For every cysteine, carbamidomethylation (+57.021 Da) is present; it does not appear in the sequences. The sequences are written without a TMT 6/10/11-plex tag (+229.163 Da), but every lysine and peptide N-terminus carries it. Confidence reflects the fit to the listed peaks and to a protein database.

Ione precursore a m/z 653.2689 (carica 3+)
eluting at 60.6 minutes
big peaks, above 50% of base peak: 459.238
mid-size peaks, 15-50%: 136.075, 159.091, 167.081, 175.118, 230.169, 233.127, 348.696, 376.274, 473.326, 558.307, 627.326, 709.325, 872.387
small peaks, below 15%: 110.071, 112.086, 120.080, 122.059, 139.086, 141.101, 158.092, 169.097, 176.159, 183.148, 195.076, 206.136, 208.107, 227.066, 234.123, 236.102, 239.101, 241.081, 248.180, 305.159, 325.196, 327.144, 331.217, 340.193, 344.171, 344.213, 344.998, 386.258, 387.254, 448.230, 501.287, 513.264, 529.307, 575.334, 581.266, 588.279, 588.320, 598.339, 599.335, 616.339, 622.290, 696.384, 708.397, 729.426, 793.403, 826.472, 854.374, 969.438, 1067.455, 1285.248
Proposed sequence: GGDVS[+79.9663]PS[+79.9663]PYSSSSWR
Certainty: 0.99
Chemical formula: C75[13C]4H119N20[15N]O33P2; Monoisotopic mass: 1956.7859 Da; Explained intensity: 45%; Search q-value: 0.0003; Protein match: Cyclin-dependent kinase 13 (CDK13, Q14004); Location: 379-393; Protein's organism: Homo sapiens; Observed mass: 1956.785 Da; Residues the ladder does not order: G1-G2, S5-S7, S13-W14
Identified fragments: 112.09 -> imm. R-17; 136.08 -> imm. Y; 158.09 -> y1-17; 159.09 -> imm. W; 175.12 -> y1; 230.17 -> intact tag; 344.17 -> y2-17; 344.21 -> b2; 448.23 -> y3; 459.24 -> b3; 558.31 -> b4; 622.29 -> y5; 627.33 -> b5-98; 709.33 -> y6; 854.37 -> y7-18; 872.39 -> y7; 969.44 -> y8

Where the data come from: Sample source (organism): Homo sapiens. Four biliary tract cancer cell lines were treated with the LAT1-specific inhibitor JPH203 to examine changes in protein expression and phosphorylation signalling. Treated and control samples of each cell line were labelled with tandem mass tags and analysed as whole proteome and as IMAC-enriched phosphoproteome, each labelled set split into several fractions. Recorded for this sample: strain: KKU-213; material: biliary tract cancer cells; extract: IMAC phosphopeptide enrichment. Digestion was done with trypsin. Tandem mass spectra were obtained on Q Exactive.